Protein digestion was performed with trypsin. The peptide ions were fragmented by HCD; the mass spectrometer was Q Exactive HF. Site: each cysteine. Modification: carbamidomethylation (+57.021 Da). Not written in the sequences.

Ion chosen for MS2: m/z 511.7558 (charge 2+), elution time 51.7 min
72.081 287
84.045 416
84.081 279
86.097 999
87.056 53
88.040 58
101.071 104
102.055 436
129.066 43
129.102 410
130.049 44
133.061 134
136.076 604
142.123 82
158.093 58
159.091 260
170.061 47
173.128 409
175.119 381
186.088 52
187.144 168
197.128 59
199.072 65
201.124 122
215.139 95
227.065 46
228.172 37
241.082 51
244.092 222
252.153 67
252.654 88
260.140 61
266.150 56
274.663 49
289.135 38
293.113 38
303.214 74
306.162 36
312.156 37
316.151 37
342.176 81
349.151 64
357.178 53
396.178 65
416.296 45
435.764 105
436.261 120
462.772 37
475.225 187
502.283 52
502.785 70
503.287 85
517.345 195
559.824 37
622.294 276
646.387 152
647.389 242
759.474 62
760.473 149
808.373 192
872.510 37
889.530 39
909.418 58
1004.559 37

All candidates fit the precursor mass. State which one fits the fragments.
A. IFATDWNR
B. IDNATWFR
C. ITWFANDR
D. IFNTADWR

Option C: ITWFANDR. Matched b and y ions per candidate: 2 for A, 2 for B, 6 for C and 2 for D.

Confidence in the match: confident, 99%
Explained peaks: 86.097 (immonium L/I) | 87.056 (immonium N) | 88.040 (immonium D) | 158.093 (y1-17) | 159.091 (immonium W) | 175.119 (y1) | 187.144 (a2) | 197.128 (b2-18) | 215.139 (b2) | 396.178 (y6-17(2+)) | 475.225 (y4) | 622.294 (y5) | 808.373 (y6) | 909.418 (y7)